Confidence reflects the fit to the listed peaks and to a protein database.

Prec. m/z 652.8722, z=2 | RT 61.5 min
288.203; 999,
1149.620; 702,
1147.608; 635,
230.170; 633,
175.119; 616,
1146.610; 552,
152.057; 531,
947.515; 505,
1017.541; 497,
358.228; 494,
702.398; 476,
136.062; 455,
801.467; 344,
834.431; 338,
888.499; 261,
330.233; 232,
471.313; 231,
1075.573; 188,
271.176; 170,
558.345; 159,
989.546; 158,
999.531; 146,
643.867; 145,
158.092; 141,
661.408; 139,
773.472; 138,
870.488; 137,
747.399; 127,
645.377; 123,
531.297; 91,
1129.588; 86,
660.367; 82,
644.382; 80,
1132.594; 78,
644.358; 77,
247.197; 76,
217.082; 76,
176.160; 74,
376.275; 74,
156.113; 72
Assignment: [+229.1629]-QLSSGVSEIR - 0.99
Modifications: a TMT 6/10/11-plex tag on the N-terminus
Molecular formula: C52[13C]4H98N15[15N]O19
Calculated monoisotopic mass: 1303.7299 Da
Bonds covered: 9 of 9
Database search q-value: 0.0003
Order not shown by the fragments: none
Fragment matches: 158.09 y1-NH3, 175.12 y1, 217.08 SE internal, 230.17 tag ion, 271.18 y2-NH3, 288.20 y2, 330.23 a1, 358.23 b1, 471.31 b2, 558.35 b3, 643.87 precursor-H2O++, 644.36 precursor-NH3++, 645.38 b4, 660.37 y6, 702.40 b5, 747.40 y7, 773.47 a6, 801.47 b6, 834.43 y8, 870.49 b7-H2O, 888.50 b7, 947.52 y9, 989.55 a8, 999.53 b8-H2O, 1017.54 b8

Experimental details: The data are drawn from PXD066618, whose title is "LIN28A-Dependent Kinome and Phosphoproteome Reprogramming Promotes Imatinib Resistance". The analysed material came from Homo sapiens. Sample conditions: material: cells; medium: IMDM with GlutaMAX and 10% fetal bovine serum; extract: pSer/pThr phosphopeptides (Ti4+-IMAC). Protease used: trypsin. The instrument was Q Exactive Plus, and the fragmentation method was HCD.